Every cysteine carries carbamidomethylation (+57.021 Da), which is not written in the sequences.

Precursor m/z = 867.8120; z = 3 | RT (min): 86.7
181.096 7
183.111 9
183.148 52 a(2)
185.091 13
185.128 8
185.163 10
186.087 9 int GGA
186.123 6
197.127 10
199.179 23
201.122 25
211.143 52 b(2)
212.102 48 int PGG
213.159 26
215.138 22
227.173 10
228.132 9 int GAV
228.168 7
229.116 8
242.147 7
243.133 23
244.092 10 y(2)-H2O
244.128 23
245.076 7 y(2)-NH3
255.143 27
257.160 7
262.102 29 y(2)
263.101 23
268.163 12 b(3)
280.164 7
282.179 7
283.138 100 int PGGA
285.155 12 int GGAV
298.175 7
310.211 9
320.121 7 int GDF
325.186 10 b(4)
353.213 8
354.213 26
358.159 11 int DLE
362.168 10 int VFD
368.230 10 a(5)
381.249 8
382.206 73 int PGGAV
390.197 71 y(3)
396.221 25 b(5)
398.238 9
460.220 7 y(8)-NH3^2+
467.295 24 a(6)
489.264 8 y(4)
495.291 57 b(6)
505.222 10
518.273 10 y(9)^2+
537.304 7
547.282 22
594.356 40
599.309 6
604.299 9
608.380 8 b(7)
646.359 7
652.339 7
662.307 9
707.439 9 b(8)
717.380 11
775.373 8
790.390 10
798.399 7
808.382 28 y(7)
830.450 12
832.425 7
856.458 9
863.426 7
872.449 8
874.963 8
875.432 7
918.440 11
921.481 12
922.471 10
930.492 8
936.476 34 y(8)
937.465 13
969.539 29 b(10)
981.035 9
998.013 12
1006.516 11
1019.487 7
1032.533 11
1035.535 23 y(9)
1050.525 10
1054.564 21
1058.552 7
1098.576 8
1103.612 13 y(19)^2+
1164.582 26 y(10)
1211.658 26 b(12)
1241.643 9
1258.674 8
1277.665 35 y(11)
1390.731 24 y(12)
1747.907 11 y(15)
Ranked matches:
- IPGGAVLVFDLELLEVKGDFVKDQ | 99%
Molecular formula: C121H193N27O36 | Explained intensity: 55% | Backbone bonds with an ion: 18 of 23 | From protein: peptidylprolyl isomerase (PHATRDRAFT_9400, B7FPT3) | Location: 110-133 | Organism: Phaeodactylum tricornutum

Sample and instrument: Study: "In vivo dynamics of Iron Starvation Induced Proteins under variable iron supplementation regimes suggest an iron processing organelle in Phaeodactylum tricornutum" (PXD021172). This sample is of Phaeodactylum tricornutum origin. Conditions of this sample: material: cells. Digestion was done with trypsin. Spectrometer: Q Exactive Plus.